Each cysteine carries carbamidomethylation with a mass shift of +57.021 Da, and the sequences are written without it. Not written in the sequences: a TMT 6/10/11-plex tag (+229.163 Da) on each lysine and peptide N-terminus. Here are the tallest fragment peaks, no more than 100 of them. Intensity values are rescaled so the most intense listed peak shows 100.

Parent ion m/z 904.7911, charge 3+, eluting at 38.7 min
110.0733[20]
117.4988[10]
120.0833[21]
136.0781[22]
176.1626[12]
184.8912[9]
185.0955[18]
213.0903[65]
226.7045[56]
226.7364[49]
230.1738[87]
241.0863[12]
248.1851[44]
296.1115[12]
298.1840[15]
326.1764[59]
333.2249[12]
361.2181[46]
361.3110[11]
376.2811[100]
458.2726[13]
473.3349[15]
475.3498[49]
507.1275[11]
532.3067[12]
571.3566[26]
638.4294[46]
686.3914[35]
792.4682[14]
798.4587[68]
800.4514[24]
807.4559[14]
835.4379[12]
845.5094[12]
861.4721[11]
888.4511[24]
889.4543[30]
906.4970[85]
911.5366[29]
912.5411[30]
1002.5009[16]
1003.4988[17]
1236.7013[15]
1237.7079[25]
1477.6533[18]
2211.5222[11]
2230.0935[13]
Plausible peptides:
1. MPIDSDNSEEEPDIICYVK (prob. 99%)
Modifications: only the fixed ones | Monoisotopic mass: 2711.3076 Da | Precursor mass error: +16.2 ppm | Bonds covered: 12 of 18 | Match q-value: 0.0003
Peak labels: 136.0781 [Imm-Y]; 230.1738 [whole tag]; 326.1764 [int(PID)]; 333.2249 [a1]; 361.2181 [b1]; 376.2811 [y1]; 458.2726 [b2]; 475.3498 [y2]; 571.3566 [b3]; 638.4294 [y3]; 686.3914 [b4]; 798.4587 [y4]; 888.4511 [b6]; 911.5366 [y5]; 912.5411 [y5 13C]; 1002.5009 [b7]; 1003.4988 [b7 13C]; 1236.7013 [y8]

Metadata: The biological material was derived from Arabidopsis thaliana. Conditions of this sample: material: whole seedlings. Digest: trypsin. The measurements used Q Exactive as the mass spectrometer and HCD for fragmentation.